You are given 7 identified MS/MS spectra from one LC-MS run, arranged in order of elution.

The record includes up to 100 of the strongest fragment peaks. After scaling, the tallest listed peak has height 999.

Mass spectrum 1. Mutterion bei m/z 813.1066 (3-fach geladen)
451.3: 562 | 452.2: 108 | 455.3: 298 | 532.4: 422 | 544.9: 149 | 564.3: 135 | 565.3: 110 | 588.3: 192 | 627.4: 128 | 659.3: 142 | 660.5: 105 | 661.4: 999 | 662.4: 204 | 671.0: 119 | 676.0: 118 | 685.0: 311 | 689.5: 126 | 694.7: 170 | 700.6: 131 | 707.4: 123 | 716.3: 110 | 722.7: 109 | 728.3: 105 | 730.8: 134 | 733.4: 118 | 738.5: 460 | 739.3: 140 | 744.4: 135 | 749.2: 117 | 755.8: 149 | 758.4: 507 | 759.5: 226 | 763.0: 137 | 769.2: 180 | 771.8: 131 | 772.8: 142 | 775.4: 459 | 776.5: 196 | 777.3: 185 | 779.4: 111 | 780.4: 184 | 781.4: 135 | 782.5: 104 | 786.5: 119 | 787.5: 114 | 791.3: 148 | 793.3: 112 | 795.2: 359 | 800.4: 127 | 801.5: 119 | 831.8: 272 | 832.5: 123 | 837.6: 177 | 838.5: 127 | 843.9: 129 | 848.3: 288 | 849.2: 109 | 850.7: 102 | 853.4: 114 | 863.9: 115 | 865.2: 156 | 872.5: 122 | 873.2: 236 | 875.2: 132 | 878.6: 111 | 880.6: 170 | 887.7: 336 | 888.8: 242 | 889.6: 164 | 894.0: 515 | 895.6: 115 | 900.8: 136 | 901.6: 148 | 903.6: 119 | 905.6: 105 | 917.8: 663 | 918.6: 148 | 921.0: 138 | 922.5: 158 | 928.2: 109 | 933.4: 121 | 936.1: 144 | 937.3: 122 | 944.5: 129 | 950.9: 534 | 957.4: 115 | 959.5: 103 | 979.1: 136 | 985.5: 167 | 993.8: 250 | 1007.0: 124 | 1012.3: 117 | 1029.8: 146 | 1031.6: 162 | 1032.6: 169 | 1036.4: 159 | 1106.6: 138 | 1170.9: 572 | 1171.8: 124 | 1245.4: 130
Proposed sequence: (+304.21)-QVPNESFFN(+0.98)FFNPLK(+304.21)
Reliability: 90%
Runners-up: (+304.21)-QVPN(+0.98)ESFFNFFNPLK(+304.21) (5%)
Protein: Nucleosome assembly protein 1-like 4 (NAP1L4, Q99733)
Fragment ions (best match):
- y1, 451.3
- y1 isotope, 452.2
- b2, 532.4
- y2, 564.3
- b8++, 627.4
- y3, 661.4
- y3 isotope, 662.4
- b9++, 685.0
- b10++, 758.4
- y4, 775.4
- y4 isotope, 776.5
- b5, 872.5
- y5, 922.5
- b6, 959.5
- b7, 1106.6

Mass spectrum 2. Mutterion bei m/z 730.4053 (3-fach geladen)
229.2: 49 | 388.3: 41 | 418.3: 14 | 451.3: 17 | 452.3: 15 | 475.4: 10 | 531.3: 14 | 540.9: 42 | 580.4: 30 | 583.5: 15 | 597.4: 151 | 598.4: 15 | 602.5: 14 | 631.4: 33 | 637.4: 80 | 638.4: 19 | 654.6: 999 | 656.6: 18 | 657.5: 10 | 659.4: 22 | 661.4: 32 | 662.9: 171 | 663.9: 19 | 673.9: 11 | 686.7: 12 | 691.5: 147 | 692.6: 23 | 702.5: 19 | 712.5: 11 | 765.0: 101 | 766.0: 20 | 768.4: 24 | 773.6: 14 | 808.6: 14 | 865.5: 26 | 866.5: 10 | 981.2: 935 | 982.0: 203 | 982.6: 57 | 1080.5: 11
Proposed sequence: (+304.21)-FDDPGLMLMGFK(+304.21)PL
Reliability: 90%
Protein: X-ray repair cross-complementing protein 6 (XRCC6, P12956)
Fragment ions:
- y2, 229.2
- b7++, 540.9
- b8++, 597.4
- y3, 661.4
- b9++, 662.9
- b10++, 691.5
- b11++, 765.0
- y5, 865.5
- y5 isotope, 866.5
- b12++, 981.2

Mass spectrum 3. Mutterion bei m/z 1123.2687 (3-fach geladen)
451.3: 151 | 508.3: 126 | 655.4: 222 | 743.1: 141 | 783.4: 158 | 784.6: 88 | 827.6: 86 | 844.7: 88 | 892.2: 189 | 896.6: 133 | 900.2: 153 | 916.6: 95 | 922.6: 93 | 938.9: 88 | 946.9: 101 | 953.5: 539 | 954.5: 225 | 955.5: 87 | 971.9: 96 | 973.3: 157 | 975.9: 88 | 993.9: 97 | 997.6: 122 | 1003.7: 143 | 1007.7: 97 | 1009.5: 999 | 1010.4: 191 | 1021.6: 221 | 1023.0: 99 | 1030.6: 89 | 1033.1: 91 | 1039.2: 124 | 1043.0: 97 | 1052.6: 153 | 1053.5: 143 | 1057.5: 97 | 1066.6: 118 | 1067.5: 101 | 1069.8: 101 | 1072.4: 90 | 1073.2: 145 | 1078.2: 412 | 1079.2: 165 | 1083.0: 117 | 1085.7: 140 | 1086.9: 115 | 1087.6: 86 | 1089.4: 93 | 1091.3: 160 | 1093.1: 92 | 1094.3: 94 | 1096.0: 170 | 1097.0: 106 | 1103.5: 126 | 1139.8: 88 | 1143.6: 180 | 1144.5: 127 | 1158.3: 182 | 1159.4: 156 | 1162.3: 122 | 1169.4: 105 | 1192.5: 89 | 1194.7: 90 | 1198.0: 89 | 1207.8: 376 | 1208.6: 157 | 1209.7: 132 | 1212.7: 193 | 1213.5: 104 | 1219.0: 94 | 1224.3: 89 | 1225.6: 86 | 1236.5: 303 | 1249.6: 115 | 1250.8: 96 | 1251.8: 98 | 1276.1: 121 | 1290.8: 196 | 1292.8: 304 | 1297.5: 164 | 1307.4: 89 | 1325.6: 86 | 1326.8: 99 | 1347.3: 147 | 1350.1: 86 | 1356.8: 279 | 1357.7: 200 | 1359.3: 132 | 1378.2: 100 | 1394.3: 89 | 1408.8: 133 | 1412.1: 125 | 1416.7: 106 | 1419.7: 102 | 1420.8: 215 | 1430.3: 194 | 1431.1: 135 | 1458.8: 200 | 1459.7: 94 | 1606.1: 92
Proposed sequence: (+304.21)-FVHLDNLPEDGLQC(+57.02)VLC(+57.02)VGLQFGK(+304.21) at M+1
Reliability: 99%
Protein: Zinc finger protein 638 (ZNF638, Q14966)
Fragment ions:
- y1, 451.3
- y2, 508.3
- y3, 655.4
- b10++, 743.1
- y4, 783.4
- y4 isotope, 784.6
- b13++, 892.2
- y5, 896.6
- y6, 953.5
- y6 isotope, 954.5
- b15++, 1021.6
- b6, 1030.6
- y7, 1052.6
- b16++, 1078.2
- b7, 1143.6
- b7 isotope, 1144.5
- b17++, 1158.3
- b18++, 1207.8
- y8, 1212.7
- y8 isotope, 1213.5
- b19++, 1236.5
- b20++, 1292.8
- y9, 1325.6
- b21++, 1356.8
- y22++, 1408.8
- b22++, 1430.3

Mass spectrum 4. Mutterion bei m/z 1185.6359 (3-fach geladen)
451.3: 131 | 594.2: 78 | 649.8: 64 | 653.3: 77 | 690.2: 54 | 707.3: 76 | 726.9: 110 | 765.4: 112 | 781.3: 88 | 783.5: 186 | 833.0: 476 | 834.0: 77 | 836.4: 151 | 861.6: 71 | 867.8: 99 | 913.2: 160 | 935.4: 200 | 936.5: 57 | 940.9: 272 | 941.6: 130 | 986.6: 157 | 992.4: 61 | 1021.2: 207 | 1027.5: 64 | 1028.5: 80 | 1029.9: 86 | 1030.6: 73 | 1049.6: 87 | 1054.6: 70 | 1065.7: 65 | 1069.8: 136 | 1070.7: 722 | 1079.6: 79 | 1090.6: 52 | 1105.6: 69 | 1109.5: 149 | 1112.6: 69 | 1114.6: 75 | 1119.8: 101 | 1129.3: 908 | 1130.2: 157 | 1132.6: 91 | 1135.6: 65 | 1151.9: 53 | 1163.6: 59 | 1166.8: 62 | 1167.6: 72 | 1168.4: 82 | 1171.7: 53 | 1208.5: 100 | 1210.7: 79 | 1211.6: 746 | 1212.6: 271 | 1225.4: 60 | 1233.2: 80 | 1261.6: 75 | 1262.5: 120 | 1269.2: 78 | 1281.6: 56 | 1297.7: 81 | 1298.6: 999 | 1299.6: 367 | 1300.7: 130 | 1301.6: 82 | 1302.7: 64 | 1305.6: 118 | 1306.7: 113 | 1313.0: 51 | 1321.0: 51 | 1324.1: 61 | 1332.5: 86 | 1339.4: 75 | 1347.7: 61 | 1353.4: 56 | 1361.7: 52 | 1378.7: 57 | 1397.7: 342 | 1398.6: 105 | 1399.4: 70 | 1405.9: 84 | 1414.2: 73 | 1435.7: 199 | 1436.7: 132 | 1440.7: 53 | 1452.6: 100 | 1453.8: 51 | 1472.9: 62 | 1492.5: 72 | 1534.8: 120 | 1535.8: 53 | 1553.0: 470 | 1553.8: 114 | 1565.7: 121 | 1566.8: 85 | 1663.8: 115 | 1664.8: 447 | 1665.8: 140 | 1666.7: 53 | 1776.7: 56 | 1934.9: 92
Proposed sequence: (+304.21)-PLSYPQTDVFLVC(+57.02)FSVVSPSSFENVK(+304.21)
Reliability: 90%
Protein: Cell division control protein 42 homolog (CDC42, P60953)
Fragment ions:
- y1, 451.3
- y9++, 649.8
- b10++, 726.9
- b4, 765.4
- b11++ or y12-H2O++, 783.5
- b12++, 833.0
- b13++, 913.2
- b14++ or y15-H2O++, 986.6
- b15-H2O++, 1021.2
- y6, 1027.5
- b15++, 1029.9
- b16-H2O++, 1070.7
- b16++, 1079.6
- y7, 1114.6
- b17++, 1129.3
- b18-H2O++, 1163.6
- y8, 1211.6
- y8 isotope, 1212.6
- y9-NH3, 1281.6
- y9, 1298.6
- y9 isotope, 1299.6
- b9, 1305.6
- b9 isotope, 1306.7
- y10, 1397.7
- y10 isotope, 1398.6
- b10-NH3, 1435.7
- b10-NH3 isotope, 1436.7
- b10, 1452.6
- b25++, 1553.0
- b11, 1565.7
- b12, 1664.8
- b12 isotope, 1665.8

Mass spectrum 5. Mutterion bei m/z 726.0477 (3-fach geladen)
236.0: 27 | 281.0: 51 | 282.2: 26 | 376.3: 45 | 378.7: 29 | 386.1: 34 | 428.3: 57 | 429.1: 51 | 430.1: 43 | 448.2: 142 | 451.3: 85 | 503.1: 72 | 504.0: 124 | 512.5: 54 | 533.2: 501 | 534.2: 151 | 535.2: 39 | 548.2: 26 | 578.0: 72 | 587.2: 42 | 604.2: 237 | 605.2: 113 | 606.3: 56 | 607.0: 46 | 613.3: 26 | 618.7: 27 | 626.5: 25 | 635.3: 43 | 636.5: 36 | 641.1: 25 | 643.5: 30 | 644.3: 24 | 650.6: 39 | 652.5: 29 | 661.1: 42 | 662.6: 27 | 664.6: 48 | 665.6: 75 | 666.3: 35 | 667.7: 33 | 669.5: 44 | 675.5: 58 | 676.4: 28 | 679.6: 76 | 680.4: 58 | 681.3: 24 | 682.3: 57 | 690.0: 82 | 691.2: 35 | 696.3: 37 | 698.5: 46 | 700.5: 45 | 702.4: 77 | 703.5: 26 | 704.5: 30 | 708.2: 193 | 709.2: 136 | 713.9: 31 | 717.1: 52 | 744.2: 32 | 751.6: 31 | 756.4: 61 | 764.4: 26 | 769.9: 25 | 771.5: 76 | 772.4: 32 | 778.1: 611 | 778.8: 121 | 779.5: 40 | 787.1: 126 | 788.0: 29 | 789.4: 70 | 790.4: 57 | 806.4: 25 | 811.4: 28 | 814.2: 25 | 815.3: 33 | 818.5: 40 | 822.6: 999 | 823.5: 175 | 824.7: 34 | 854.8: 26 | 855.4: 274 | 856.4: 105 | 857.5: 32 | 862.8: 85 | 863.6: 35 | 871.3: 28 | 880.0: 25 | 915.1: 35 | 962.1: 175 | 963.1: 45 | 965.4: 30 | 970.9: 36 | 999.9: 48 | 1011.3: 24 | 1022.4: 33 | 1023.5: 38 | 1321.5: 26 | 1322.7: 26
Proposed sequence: (+304.21)-APPWVPAMGFTLAPSLGC(+57.02)
Reliability: 90%
Protein: Translocator protein (TSPO, P30536)
Fragment ions:
- y2, 236.0
- b1, 376.3
- y5, 533.2
- y5 isotope, 534.2
- y6, 604.2
- y6 isotope, 605.2
- b4, 756.4
- b12-H2O++, 778.1
- b12++, 787.1
- y8, 818.5
- b13++, 822.6
- b5, 855.4
- b5 isotope, 856.4
- b16-H2O++, 962.1
- y9, 965.4
- y10, 1022.4
- b7, 1023.5
- y13, 1321.5
- y13 isotope, 1322.7

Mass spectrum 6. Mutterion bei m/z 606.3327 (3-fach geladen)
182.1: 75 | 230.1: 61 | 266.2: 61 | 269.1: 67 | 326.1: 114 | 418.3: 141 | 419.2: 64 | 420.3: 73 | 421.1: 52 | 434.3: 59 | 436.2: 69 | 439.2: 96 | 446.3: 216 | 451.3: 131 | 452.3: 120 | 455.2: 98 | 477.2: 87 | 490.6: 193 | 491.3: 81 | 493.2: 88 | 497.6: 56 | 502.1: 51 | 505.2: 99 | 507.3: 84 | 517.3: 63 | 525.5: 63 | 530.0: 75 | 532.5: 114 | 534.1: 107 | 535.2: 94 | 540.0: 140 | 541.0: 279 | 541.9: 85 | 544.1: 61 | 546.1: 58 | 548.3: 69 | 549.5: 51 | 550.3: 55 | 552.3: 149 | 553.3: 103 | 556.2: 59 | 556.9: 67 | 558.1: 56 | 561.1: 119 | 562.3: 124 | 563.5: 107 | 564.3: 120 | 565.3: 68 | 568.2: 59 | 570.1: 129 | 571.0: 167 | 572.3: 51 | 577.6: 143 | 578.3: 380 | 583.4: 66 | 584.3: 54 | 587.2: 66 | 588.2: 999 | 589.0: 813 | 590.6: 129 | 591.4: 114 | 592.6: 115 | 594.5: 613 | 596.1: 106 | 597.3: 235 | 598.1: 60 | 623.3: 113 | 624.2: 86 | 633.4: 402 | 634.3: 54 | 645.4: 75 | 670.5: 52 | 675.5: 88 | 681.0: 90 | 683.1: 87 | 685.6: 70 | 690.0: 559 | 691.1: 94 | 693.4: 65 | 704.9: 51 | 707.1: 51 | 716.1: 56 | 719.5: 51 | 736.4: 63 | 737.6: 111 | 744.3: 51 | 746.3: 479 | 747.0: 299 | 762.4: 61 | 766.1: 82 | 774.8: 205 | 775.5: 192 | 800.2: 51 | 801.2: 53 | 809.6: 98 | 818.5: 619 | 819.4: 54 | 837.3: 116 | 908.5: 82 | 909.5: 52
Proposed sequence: (+304.21)-LPC(+57.02)SFATLALLGSY
Reliability: 90%
Protein: Protein 4.1 (EPB41, P11171)
Fragment ions:
- y1, 182.1
- y2, 269.1
- y3, 326.1
- b1, 418.3
- y4, 439.2
- y5, 552.3
- y6, 623.3
- b9++, 633.4
- b3, 675.5
- b10++, 690.0
- y7, 736.4
- b11-H2O++, 737.6
- b11++, 746.3
- b4, 762.4
- b13-H2O++, 809.6
- b13++, 818.5
- y8, 837.3
- y9, 908.5

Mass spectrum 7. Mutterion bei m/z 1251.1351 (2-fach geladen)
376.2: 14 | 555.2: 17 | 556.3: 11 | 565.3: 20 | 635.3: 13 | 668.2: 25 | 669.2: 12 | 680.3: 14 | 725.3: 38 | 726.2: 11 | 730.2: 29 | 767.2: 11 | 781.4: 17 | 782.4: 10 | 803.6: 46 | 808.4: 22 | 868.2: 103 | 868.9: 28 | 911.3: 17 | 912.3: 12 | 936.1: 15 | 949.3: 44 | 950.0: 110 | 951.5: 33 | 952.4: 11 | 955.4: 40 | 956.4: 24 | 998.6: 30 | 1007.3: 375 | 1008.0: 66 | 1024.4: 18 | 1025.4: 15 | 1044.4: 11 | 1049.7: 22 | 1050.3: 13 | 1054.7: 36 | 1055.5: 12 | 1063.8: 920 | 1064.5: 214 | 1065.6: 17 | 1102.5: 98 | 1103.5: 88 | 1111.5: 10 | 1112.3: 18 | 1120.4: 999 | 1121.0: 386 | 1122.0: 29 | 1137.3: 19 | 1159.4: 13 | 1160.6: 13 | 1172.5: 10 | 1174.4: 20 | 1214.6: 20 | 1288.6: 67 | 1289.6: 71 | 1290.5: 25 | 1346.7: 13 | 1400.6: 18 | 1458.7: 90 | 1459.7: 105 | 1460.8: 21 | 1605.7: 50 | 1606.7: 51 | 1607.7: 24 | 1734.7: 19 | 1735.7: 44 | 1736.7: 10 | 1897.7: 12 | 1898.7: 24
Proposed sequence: (+304.21)-LFDQFFGEGLFEYDLLPF
Reliability: 90%
Protein: Alpha-crystallin A chain (CRYAA, P02489)
Fragment ions:
- y3, 376.2
- b2, 565.3
- b4, 808.4
- b5, 955.4
- b5 isotope, 956.4
- b6, 1102.5
- b8, 1288.6
- b10, 1458.7
- b11, 1605.7
- b11 isotope, 1606.7

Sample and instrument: The sample was prepared from Homo sapiens. Retina punches were lysed in SDS/TEAB by bead beating and sonication, then S-Trap trypsin digested and TMTpro 16-plex labelled. The mixture was split into 20 online high-pH fractions, then run on low-pH 140-min RP LC on an Orbitrap Eclipse with SPS-MS3. Recorded for this sample: material: retina (macular punch inferior to fovea); mixed in multiplex: post-mortem interval 12 h and 18 h, 7 donors; fraction: high pH fraction 34% acetonitrile. Digestion: trypsin. Measured on Orbitrap Eclipse (CID). Fragments were measured at unit resolution, so match them within 0.5 m/z.